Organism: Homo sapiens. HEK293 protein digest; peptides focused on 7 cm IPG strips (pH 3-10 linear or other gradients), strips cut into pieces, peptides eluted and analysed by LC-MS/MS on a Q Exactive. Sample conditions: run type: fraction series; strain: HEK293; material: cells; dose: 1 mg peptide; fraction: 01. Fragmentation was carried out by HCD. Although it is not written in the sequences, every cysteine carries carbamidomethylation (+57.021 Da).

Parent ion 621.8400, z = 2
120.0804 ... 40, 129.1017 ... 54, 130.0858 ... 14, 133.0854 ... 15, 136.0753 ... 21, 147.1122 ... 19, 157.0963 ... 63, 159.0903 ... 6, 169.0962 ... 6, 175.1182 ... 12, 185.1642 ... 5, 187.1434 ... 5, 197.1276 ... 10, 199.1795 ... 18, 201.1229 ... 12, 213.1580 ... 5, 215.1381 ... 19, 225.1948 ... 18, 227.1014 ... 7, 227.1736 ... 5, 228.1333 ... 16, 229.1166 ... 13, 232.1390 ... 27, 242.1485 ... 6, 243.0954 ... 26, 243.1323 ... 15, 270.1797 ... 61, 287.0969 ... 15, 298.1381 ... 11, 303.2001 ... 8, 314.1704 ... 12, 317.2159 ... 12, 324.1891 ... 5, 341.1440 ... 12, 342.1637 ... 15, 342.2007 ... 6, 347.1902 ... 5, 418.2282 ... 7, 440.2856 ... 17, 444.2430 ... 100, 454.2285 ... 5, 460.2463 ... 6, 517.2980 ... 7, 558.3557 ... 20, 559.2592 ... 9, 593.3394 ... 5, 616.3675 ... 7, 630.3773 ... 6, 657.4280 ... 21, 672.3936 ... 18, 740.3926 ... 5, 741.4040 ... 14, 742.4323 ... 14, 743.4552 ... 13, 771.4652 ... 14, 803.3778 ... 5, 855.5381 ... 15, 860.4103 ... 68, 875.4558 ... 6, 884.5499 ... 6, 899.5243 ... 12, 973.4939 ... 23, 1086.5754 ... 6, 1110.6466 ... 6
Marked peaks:
m/z 147.1122: y1 +K
m/z 347.1902: y3 +AE
m/z 444.2430: y4 +P
m/z 860.4103: y8
m/z 973.4939: y9 +L
m/z 1086.5754: y10 +L
m/z 157.0963: b1 +(+43.01)-I
m/z 270.1797: b2 +L
m/z 440.2856: b4 +LG
m/z 130.0858: y1-NH3
m/z 129.1017: a1
m/z 169.0962: internal PA
m/z 199.1795: internal LL-CO
m/z 201.1229: internal LD-CO
m/z 227.1736: internal LL
m/z 229.1166: internal LD
m/z 298.1381: internal PAE
Peptide call: (+43.01)-ILLGMLDPAEK
Match confidence: confident, 99%
Chemical formula: C55H95N13O17S; Calculated mass: 1241.6690 Da; Precursor error: -2.8 ppm; Share of listed intensity explained: 47%; Backbone bonds with an ion: 7 of 10; Source protein: Peroxiredoxin-6 (PRDX6, P30041); Protein positions: 112-122; Protein's organism: Homo sapiens; Observed mass: 1241.665 Da; Stretches of unproven order: M5-D7, A9-E10